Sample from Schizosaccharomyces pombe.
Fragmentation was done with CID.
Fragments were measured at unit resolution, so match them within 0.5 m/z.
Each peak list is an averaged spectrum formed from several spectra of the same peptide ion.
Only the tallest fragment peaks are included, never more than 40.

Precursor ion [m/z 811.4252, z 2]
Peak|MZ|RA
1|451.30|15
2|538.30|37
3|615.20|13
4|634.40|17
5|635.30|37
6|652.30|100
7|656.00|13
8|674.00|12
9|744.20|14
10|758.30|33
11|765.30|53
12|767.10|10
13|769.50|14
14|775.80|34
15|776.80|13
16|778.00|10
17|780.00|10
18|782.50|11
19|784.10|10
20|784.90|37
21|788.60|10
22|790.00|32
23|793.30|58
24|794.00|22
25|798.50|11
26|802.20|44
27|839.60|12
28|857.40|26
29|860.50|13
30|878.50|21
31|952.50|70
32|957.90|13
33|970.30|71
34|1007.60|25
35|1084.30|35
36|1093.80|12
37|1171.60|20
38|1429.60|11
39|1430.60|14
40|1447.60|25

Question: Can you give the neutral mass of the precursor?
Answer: 1620.836 Da, which is the difference m/z − 1.00728 multiplied by 2.

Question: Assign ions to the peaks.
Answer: 451.30 is y3+, 538.30 is y4+, 615.20 is b6+, 634.40 is y5-H2O+, 635.30 is y5-NH3+, 652.30 is y5+, 674.00 is y11-H2O++, 744.20 is b7+, 765.30 is y6+, 802.20 is precursor-H2O++, 857.40 is b8+, 860.50 is y7-H2O+, 878.50 is y7+, 952.50 is b9-H2O+, 970.30 is b9+, 1007.60 is y8+, 1084.30 is b10+, 1171.60 is b11+, 1429.60 is b13-H2O+, 1430.60 is b13-NH3+, 1447.60 is b13+

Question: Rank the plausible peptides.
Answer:
1) GTVEEVELLNSYLR: 0.99

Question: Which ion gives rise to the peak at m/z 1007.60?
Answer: m/z 1007.60 represents y8+, namely the last 8 residues (ELLNSYLR), charge 1+.

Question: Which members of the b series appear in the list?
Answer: b6, b7, b8, b9, b10, b11 and b13.